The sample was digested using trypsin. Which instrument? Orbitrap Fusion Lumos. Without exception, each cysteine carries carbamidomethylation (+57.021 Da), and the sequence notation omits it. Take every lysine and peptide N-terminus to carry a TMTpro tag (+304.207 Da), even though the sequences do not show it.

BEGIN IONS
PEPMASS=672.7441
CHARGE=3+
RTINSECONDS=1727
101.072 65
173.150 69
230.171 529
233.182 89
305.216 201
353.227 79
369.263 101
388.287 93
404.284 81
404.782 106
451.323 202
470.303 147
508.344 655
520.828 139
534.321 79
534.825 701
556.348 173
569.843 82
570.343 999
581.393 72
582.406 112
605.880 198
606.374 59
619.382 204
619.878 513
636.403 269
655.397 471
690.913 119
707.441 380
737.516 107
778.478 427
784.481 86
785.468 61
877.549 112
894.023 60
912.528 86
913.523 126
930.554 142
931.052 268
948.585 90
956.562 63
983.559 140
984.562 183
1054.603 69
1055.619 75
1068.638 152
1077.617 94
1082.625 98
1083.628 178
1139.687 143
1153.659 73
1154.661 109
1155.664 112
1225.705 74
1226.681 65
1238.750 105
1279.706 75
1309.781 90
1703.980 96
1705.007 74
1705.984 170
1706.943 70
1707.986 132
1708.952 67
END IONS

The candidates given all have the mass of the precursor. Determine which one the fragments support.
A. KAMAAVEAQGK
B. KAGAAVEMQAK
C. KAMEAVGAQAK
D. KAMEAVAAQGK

Answer: D
Matched b and y ions by option: 13 for A, 5 for B, 16 for C and 21 for D.

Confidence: high
Peak assignments: 101.072 Q immonium; 305.216 intact tag; 369.263 b(1)++; 404.782 b(2)++; 451.323 y(1); 470.303 b(3)++; 508.344 y(2); 534.825 b(4)++; 570.343 b(5)++; 619.382 y(3)-NH3; 619.878 b(6)++; 636.403 y(3); 655.397 b(7)++; 690.913 b(8)++; 707.441 y(4); 737.516 b(1); 778.478 y(5); 877.549 y(6); 948.585 y(7); 1068.638 b(4); 1139.687 b(5); 1238.750 b(6); 1279.706 y(10); 1309.781 b(7)